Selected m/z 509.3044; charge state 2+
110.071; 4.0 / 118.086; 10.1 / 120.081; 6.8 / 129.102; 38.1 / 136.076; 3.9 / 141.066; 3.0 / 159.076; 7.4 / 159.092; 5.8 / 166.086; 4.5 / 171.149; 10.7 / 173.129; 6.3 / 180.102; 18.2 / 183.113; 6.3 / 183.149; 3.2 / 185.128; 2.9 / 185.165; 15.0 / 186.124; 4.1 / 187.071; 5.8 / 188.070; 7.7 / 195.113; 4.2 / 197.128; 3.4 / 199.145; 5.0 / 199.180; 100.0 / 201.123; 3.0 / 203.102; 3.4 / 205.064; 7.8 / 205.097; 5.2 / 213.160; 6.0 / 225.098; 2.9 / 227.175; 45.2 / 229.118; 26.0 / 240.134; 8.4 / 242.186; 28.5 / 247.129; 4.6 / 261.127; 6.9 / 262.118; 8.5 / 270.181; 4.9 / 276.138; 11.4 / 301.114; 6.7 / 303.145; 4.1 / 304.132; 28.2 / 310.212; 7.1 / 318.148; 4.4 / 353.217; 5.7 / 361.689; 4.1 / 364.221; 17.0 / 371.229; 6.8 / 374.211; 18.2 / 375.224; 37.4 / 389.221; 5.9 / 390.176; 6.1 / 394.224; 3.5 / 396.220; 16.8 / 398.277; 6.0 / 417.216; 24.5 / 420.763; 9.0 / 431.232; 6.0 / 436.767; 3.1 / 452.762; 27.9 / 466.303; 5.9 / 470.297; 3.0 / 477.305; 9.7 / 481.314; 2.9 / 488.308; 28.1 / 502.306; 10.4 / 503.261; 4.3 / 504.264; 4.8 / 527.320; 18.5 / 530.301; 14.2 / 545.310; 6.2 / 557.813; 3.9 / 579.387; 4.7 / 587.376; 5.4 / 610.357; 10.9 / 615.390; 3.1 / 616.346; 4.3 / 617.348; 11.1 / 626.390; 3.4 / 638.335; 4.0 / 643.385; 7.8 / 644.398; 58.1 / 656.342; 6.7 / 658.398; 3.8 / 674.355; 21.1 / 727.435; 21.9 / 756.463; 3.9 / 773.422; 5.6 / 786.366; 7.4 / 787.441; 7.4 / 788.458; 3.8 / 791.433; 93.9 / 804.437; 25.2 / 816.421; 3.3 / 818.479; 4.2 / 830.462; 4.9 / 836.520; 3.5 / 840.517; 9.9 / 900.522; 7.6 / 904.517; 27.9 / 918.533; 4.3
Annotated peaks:
118.086,y1
247.129,y2
375.224,y3
488.308,y4
587.376,y5
644.398,y6
791.433,y7
396.220,y7^2
904.517,y8
452.762,y8^2
227.175,b2
374.211,b3
431.232,b4
530.301,b5
643.385,b6
900.522,b8
229.118,y2-H2O
470.297,y4-H2O
626.390,y6-H2O
727.435,y7-CH4SO
773.422,y7-H2O
364.221,y7-CH4SO^2
840.517,y8-CH4SO
420.763,y8-CH4SO^2
310.212,b3-CH4SO
466.303,b5-CH4SO
579.387,b6-CH4SO
836.520,b8-CH4SO
199.180,a2
502.306,a5
615.390,a6
477.305,precursor-CH4SO^2
185.165,int VL-CO
205.064,int M[Oxidation]G
213.160,int VL
242.186,int LK
261.127,int LM[Oxidation]
270.181,int GVL
304.132,int M[Oxidation]GV
318.148,int LM[Oxidation]G
353.217,int LKE-H2O
371.229,int LKE
398.277,int GVLK
417.216,int LM[Oxidation]GV
Peptide: ILM[Oxidation]GVLKEV
Confidence in the match: 99%
Mods: oxidation on M3; Calculated mass: 1016.5940 Da; Explained intensity: 67%; Bond coverage: 8 of 8; Organism: Homo sapiens; Order taken from the database: none

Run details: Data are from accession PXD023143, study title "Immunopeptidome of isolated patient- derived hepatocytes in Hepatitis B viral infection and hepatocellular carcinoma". In terms of species, the sample is from Homo sapiens. Sample conditions: extract: HLA-I bound peptides (immunoprecipitation). No digest: the peptides were measured without adding a protease. Run on Orbitrap Fusion Lumos, fragmented with HCD.